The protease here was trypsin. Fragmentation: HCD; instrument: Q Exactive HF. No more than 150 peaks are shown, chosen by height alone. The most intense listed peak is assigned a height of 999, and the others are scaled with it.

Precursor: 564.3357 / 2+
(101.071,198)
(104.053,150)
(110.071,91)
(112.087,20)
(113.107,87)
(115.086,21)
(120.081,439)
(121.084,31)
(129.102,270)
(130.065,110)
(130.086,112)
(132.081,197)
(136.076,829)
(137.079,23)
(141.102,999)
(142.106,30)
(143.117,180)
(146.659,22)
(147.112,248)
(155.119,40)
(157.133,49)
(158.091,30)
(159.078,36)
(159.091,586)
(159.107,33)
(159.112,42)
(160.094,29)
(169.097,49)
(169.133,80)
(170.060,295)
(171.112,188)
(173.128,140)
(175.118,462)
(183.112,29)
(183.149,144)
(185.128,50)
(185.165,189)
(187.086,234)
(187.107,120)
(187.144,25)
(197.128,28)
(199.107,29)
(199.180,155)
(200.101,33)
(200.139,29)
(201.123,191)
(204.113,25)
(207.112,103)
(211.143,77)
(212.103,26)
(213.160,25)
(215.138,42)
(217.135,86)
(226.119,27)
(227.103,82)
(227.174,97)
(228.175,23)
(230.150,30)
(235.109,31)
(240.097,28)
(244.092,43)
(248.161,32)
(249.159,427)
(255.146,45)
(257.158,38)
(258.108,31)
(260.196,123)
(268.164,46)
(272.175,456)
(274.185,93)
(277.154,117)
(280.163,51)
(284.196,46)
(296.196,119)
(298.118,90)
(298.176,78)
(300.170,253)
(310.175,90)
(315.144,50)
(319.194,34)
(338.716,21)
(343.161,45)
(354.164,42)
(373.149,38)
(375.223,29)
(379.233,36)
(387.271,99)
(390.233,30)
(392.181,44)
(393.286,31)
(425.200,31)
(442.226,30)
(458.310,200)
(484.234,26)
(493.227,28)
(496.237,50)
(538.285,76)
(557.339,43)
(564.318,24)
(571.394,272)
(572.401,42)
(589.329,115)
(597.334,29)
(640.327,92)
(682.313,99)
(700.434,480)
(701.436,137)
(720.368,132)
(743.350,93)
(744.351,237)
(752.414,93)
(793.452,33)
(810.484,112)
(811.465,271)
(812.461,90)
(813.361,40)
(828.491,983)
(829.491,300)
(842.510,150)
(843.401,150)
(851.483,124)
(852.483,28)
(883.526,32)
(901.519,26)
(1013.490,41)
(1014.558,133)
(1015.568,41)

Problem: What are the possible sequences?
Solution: IWQELALVR
Confidence: fairly confident

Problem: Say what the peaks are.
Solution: [(828.491, "y7"), (159.091, "imm. W"), (700.434, "y6"), (175.118, "y1"), (272.175, "a2"), (829.491, "y7 iso1"), (571.394, "y5"), (811.465, "y7-NH3"), (300.170, "b2"), (458.310, "y4"), (101.071, "imm. Q"), (701.436, "y6 iso1"), (810.484, "y7-H2O"), (387.271, "y3"), (274.185, "y2"), (812.461, "y7-NH3 iso1"), (284.196, "internal-ALV"), (572.401, "y5 iso1"), (257.158, "y2-NH3"), (158.091, "y1-NH3"), (442.226, "internal-QELA"), (160.094, "imm. W iso1"), (112.087, "imm. R-NH3")]